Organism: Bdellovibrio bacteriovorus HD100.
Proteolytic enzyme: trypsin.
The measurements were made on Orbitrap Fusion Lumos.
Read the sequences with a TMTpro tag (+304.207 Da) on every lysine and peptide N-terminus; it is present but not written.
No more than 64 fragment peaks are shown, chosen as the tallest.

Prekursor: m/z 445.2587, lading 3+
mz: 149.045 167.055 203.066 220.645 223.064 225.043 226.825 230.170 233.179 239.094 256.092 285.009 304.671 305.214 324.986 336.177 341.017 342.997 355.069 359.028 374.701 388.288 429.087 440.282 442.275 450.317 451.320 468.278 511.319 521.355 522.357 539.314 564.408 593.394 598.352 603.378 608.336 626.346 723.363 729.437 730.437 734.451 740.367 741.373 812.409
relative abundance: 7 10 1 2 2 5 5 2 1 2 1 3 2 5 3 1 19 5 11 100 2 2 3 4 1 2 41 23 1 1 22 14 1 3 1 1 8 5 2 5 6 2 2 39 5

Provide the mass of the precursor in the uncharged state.
First m/z − 1.00728, then × 3: 1332.754 Da.

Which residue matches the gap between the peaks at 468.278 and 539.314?
A gap of 71.036 fits alanine (A), residue mass 71.037.

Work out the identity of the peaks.
- y1, 451.32
- y2, 522.36
- y3, 593.39
- b1, 468.28
- b2, 539.31
- b3, 626.35
- b4, 741.37
- b5, 812.41
- b3-H2O, 608.34
- b4-H2O, 723.36
- a1, 440.28
- a2, 511.32
- a3, 598.35
- internal SD, 203.07
- whole tag, 305.21

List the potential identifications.
YASDAAK (high)

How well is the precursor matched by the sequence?
Theory gives m/z 445.2584; the error is then +0.6 ppm.